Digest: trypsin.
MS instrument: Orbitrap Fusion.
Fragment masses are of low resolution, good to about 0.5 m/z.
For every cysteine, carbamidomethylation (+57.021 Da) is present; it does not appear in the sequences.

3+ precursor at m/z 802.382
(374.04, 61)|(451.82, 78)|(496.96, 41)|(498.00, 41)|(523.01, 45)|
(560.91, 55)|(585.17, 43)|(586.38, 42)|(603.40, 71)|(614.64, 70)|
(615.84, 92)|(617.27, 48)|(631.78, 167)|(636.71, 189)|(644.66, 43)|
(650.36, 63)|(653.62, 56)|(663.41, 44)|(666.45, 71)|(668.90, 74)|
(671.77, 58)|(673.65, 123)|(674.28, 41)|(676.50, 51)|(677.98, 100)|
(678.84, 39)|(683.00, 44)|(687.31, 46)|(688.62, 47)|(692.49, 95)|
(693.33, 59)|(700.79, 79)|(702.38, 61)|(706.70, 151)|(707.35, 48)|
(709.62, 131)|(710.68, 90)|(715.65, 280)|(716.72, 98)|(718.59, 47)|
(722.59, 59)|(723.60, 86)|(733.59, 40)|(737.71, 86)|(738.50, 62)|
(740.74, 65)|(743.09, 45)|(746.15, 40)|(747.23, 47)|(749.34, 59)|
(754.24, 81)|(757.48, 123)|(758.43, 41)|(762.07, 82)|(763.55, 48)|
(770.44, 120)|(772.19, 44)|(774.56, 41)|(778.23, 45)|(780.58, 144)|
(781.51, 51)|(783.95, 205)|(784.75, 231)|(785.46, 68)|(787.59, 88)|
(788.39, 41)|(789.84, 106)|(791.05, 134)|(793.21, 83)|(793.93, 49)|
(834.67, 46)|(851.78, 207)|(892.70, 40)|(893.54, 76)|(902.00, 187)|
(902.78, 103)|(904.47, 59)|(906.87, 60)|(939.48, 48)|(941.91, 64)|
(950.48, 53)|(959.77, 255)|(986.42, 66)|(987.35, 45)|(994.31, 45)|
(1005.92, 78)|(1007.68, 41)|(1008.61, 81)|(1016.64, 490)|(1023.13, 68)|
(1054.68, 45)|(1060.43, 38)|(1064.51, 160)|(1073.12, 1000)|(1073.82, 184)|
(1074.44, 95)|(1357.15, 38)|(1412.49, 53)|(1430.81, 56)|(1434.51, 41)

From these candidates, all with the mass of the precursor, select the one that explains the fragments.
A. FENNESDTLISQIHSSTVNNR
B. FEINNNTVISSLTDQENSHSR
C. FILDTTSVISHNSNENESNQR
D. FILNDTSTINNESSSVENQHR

Candidate D. Count of matched b and y ions: 6 for A, 3 for B, 5 for C and 14 for D.

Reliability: 99%
Fragment assignments: 603.40 is b5, 677.98 is y18^3, 700.79 is y12^2, 757.48 is y13^2, 851.78 is y15^2, 902.00 is y16^2, 959.77 is y17^2, 1016.64 is y18^2, 1073.12 is y19^2